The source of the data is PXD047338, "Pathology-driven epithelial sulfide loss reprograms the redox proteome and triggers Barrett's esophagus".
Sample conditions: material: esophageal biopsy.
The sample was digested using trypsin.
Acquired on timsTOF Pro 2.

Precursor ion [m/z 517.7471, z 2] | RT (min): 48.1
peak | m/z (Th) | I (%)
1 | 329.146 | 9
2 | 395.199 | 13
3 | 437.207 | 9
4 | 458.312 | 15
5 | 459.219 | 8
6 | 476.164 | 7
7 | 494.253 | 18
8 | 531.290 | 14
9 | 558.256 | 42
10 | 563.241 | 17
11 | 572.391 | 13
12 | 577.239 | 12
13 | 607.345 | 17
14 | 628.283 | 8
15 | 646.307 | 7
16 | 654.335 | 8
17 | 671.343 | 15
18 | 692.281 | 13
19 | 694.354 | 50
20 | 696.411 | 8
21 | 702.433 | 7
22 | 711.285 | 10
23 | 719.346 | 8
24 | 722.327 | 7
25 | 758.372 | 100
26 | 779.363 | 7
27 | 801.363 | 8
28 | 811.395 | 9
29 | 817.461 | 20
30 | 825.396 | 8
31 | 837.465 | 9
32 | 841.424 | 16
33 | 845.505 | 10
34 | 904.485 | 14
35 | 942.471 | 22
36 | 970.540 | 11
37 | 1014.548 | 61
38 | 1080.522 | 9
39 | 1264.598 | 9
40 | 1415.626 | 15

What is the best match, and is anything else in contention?
EFSIYM[Oxidation]TK (0.99)

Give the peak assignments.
{"395.199": "y3", "558.256": "y4", "671.343": "y5", "758.372": "y6", "607.345": "y5-CH4SO", "459.219": "b4-H2O"}

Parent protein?
Aspartate aminotransferase, mitochondrial (GOT2, P00505), residues 397 to 404.

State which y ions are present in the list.
y3, y4, y5 and y6.

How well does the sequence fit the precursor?
The expected m/z is 517.7468, making the error +0.6 ppm.